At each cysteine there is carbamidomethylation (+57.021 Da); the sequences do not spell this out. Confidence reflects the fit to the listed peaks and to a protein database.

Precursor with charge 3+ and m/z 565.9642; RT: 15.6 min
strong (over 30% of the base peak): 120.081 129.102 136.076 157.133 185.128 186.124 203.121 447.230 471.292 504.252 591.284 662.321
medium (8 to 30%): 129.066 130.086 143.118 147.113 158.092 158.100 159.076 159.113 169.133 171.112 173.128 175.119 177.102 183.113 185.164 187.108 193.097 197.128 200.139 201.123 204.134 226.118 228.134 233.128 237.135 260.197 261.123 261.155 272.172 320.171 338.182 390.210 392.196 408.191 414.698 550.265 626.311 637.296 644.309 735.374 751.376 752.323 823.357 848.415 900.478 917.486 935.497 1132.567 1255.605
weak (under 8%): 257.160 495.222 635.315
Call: IAAGKPYFSVASGGGTGR
Match confidence: 99%
Chemical formula: C75H118N22O23; Calculated monoisotopic mass: 1694.8740 Da; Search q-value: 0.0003; Precursor neutral mass: 1694.871 Da
Peak labels:
y7: 591.284
y8: 662.321
y6: 504.252
imm F: 120.081
b2: 185.128
a2: 157.133
imm Y: 136.076
internal GK: 186.124
y5: 447.230
y13: 1255.605
y1: 175.119
internal PY: 261.123
b6-NH3++: 261.155
internal PY-CO: 233.128
b9: 935.497
y10: 848.415
internal VA-CO: 143.118
b9-H2O: 917.486
internal PYF: 408.191
internal SV: 187.108
internal AG: 129.066
y4: 390.210
internal VA: 171.112
internal AS: 159.076
internal SV-CO: 159.113
y1-NH3: 158.092
y8-H2O: 644.309
internal AGK: 257.160
internal PYFS: 495.222

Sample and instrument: The protease used was trypsin. Spectra were recorded on Q Exactive using HCD fragmentation.